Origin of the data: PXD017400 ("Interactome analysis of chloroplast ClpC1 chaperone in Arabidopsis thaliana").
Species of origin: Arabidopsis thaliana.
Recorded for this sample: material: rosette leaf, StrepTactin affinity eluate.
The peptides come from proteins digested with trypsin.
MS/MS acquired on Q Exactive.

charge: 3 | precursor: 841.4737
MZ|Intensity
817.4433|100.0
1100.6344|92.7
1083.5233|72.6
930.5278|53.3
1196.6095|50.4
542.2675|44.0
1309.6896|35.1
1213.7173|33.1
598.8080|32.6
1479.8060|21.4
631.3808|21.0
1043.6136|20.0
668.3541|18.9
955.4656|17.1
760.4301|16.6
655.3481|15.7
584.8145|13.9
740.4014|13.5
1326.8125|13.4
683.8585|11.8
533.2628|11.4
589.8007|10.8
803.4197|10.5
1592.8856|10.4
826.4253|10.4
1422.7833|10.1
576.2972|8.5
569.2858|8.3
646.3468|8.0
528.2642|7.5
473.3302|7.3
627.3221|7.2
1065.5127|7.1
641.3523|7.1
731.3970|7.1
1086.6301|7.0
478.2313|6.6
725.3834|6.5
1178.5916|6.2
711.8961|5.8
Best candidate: LGHNFVGTEQILLGLIGEGTGIAAK[Methyl]
Conf.: 35%
Close rivals: LGHNFVGTEQILLGLIGE[Methyl]GTGIAAK (prob. 5%)
Measured neutral mass: 2521.399 Da
Fragment assignments for the leading candidate: 631.3808 -> y7+ | 760.4301 -> y8+ | 817.4433 -> y9+ | 930.5278 -> y10+ | 1043.6136 -> y11+ | 1100.6344 -> y12+ | 1213.7173 -> y13+ | 1326.8125 -> y14+ | 569.2858 -> b5+ | 668.3541 -> b6+ | 725.3834 -> b7+ | 826.4253 -> b8+ | 955.4656 -> b9+ | 478.2313 -> b9++ | 1083.5233 -> b10+ | 542.2675 -> b10++ | 1196.6095 -> b11+ | 598.8080 -> b11++ | 1309.6896 -> b12+ | 655.3481 -> b12++ | 1422.7833 -> b13+ | 711.8961 -> b13++ | 1479.8060 -> b14+ | 740.4014 -> b14++ | 1592.8856 -> b15+ | 1065.5127 -> b10-H2O+ | 533.2628 -> b10-H2O++ | 1178.5916 -> b11-H2O+ | 589.8007 -> b11-H2O++ | 646.3468 -> b12-H2O++ | 731.3970 -> b14-H2O++